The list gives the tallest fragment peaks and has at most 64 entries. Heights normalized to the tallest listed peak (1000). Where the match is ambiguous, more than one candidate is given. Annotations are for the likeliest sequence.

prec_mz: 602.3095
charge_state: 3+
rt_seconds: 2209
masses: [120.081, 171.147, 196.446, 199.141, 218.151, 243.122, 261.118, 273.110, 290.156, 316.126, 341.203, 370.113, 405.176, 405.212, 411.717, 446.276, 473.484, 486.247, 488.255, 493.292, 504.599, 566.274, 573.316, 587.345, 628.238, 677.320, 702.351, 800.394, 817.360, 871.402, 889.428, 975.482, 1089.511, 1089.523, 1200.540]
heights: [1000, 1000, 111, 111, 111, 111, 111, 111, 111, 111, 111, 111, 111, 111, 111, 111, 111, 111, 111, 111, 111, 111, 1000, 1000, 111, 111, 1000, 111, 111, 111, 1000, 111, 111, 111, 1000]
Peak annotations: immonium F at 120.08 | a2 at 171.15 | b2 at 199.14 | y2 at 218.15 | y10 2+ at 488.26 | y6 at 573.32 | b6 at 587.35 | y7 at 702.35 | y8-NH3 at 800.39 | y9-NH3 at 871.40 | y10 at 975.48 | y12 at 1089.52 | y13-H2O at 1200.54
Plausible peptides:
#1 VVGAFLEGGSADENGAIAK [90%]
Modifications: none
Calculated monoisotopic mass: 1803.9003 Da
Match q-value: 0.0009
Protein's organism: Lolium multiflorum
Measured neutral mass: 1803.907 Da

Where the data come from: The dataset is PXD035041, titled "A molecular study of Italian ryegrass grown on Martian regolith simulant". The biological material was derived from Lolium multiflorum. Italian ryegrass (Lolium multiflorum) was grown for 14 days on normal soil or on a Martian regolith simulant (MMS-1) to study molecular responses. Leaf and root proteomes were profiled in three biological replicates per condition, alongside gene expression, microscopy and soil analyses. The sample: material: root. Proteins were cut into peptides with trypsin. Run on TripleTOF 6600.